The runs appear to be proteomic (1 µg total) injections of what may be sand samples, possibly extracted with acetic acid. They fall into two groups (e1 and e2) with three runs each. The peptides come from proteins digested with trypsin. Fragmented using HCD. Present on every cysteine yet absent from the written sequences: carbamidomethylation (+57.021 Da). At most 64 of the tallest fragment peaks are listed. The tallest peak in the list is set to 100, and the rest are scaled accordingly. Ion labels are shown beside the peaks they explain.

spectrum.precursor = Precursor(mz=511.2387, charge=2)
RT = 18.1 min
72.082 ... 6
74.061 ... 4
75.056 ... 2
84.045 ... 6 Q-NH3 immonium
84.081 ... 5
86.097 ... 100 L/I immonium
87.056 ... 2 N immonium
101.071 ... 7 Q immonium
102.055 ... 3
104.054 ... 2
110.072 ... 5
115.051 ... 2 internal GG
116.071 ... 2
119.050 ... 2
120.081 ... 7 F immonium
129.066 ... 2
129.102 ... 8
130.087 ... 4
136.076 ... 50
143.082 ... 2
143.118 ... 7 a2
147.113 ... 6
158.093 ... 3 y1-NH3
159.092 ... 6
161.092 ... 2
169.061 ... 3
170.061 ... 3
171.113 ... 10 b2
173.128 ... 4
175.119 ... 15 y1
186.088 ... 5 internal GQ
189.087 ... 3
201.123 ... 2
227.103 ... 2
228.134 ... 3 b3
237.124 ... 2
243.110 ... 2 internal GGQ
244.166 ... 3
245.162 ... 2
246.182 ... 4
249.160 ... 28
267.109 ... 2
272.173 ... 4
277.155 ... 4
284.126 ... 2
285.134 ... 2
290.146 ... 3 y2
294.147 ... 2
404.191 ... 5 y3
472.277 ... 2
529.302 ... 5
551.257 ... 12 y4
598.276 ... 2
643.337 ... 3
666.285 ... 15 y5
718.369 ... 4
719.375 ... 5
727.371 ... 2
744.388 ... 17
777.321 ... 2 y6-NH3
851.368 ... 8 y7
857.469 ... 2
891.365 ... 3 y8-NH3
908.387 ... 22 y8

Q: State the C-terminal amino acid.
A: Arginine (R)

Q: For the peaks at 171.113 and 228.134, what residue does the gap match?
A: Delta = 57.021; match: glycine (G) (residue mass 57.021).

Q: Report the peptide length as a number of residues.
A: It contains 9 residues.

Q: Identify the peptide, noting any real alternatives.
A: LGGQDFNDR
Match confidence: firm

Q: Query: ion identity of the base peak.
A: What appears at m/z 86.097 is L/I immonium, namely the immonium ion of leucine or isoleucine.

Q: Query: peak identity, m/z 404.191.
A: The ion y3 gives the peak at m/z 404.191; it corresponds to the last 3 residues (NDR), charge 1+.

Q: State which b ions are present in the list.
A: b2 and b3.